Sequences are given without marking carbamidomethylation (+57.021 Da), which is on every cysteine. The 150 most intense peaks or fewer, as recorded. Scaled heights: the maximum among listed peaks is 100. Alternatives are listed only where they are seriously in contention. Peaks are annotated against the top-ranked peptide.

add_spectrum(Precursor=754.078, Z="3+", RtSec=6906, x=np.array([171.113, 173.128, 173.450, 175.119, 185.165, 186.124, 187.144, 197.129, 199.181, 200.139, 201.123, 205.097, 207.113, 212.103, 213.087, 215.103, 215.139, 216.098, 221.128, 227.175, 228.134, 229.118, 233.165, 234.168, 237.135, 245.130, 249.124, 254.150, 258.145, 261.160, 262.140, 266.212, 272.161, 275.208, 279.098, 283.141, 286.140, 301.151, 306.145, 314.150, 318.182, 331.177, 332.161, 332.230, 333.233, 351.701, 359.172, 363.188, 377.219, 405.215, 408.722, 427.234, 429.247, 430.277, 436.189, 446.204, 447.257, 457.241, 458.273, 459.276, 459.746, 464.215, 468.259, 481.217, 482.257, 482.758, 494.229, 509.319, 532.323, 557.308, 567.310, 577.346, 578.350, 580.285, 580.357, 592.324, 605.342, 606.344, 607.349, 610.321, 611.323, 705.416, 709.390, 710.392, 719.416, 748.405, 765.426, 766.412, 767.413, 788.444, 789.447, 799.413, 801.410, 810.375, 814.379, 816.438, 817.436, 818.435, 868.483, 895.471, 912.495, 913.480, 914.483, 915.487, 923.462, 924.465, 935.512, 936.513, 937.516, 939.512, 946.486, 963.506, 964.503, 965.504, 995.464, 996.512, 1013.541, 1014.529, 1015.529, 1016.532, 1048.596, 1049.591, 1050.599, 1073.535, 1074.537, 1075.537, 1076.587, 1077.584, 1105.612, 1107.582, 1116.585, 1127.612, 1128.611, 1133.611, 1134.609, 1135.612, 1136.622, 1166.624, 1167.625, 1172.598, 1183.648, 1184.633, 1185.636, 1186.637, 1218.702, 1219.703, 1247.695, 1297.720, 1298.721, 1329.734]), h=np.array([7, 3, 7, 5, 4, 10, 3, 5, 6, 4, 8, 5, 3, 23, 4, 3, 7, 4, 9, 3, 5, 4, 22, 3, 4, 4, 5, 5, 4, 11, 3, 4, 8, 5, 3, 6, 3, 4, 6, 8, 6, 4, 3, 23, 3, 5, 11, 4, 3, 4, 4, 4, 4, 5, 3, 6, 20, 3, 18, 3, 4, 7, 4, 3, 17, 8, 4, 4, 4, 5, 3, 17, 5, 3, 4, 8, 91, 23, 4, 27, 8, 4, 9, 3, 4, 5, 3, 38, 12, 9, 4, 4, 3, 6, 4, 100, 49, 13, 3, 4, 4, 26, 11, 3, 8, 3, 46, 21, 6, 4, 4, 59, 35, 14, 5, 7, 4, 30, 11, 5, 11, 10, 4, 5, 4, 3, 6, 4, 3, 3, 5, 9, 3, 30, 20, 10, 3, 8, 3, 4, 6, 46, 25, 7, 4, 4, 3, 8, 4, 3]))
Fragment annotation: y2 +KK at 275.208, y3 +G at 332.230, y4 +N(+0.98) at 447.257, y5 +Y at 610.321, y6 +V at 709.390, y7 +G at 766.412, y8 +F at 913.480, y8^2+ at 457.241, y9 +T at 1014.529, y10 +L at 1127.612, y11 +G at 1184.633, y12 +I at 1297.720, b4 at 458.273, b5 +F at 605.342, b6^2+ +P at 351.701, b7 +N at 816.438, b7^2+ at 408.722, b8 +F at 963.506, b8^2+ at 482.257, b9 +I at 1076.587, b10 +G at 1133.611, b10^2+ at 567.310, y4-18 at 429.247, y9-18 at 996.512, y11-18 at 1166.624, b4-17^2+ at 221.128, b7-17 at 799.413, b8-17 at 946.486, b10-17 at 1116.585, b12-18 at 1329.734, a4 at 430.277, a5 at 577.346, a7 at 788.444, a8 at 935.512, a9 at 1048.596, a10 at 1105.612, p-17^3+ at 748.405, internal IG at 171.113, internal GK at 186.124, internal TI-28 at 187.144, internal TI-18 at 197.129, internal FG at 205.097, internal PN at 212.103, internal TI at 215.139, internal IF-28 at 233.165, internal FP at 245.130, internal TF at 249.124, internal GLT-18 at 254.150, internal IF at 261.160, internal GLT at 272.161, internal YN(+0.98) at 279.098, internal N(+0.98)GK at 301.151, internal TFG at 306.145, internal FIG at 318.182, internal FPN at 359.172, internal TFGV at 405.215, internal YN(+0.98)GK at 464.215, internal IF-28 13C at 234.168, y3 13C at 333.233, b4 13C at 459.276, b8^2+ 13C at 482.758, a5 13C at 578.350, b5 13C at 606.344, b5 13C2 at 607.349, y5 13C at 611.323, y6 13C at 710.392, y7 13C at 767.413, a7 13C at 789.447, b7 13C at 817.436, b7 13C2 at 818.435, y8 13C at 914.483, y8 13C2 at 915.487, a8 13C at 936.513, a8 13C2 at 937.516, b8 13C at 964.503, b8 13C2 at 965.504, y9 13C at 1015.529, y9 13C2 at 1016.532, a9 13C at 1049.591, a9 13C2 at 1050.599, b9 13C at 1077.584, y10 13C at 1128.611, b10 13C at 1134.609, b10 13C2 at 1135.612, b10 13C3 at 1136.622, y11-18 13C at 1167.625, y11 13C at 1185.636, y11 13C2 at 1186.637, y12 13C at 1298.721
Putative peptide: RSTIFPNFIGLTFGVYN(+0.98)GKK (very strong, 99%)
PTMs: deamidation on N17 | Matched intensity: 82% | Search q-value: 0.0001 | Observed mass: 2259.212 Da

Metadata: Sample species: Fusobacterium nucleatum subsp. nucleatum ATCC 23726. The sample: strain: ATCC 23726; material: cells; genome: NZ_CP028109.1. The digest was prepared with trypsin. Instrument: Orbitrap Fusion (fragmentation by HCD).